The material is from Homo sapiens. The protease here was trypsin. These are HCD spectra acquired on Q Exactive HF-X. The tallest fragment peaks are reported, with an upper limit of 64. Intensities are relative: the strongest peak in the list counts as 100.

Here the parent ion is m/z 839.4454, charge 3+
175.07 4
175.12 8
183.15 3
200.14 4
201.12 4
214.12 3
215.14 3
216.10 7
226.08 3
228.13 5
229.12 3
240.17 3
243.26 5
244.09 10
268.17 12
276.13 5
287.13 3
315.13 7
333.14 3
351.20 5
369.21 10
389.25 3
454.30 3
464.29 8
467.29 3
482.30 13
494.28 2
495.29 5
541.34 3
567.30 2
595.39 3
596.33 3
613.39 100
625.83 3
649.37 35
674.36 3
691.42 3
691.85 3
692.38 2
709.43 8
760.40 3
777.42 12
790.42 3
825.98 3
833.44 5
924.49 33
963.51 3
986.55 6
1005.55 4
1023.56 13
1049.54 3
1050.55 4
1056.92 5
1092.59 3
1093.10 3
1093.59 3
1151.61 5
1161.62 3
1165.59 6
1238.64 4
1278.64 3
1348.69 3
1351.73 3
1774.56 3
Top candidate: SSSAPLIHGLSDLSQVFQPYTLR - near certain, 99%
Modified residues: none; Formula: C113H178N30O35; Theoretical neutral mass: 2515.3071 Da; Error: +2.9 ppm; Matched intensity: 41%; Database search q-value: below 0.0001; From protein: PABIR family member 2 (PABIR2, Q7Z309); Precursor neutral mass: 2515.314 Da; Stretches of unproven order: S3-A4, P5-L10, P19-Y20, T21-L22
Annotated peaks:
175.12,y1 +R
389.25,y3 +TL
649.37,y5 +PY
777.42,y6 +Q
924.49,y7 +F
1023.56,y8 +V
1151.61,y9 +Q
1238.64,y10 +S
1351.73,y11 +L
1092.59,y19++
175.07,b2 +SS
333.14,b4 +SA
963.51,b10
1050.55,b11 +S
1165.59,b12 +D
1278.64,b13 +L
760.40,y6-NH3
1005.55,y8-H2O
567.30,y9-H2O++
244.09,b3-H2O
315.13,b4-H2O
674.36,b14-H2O++
833.44,prec-H2O+++
369.21,SAPL internal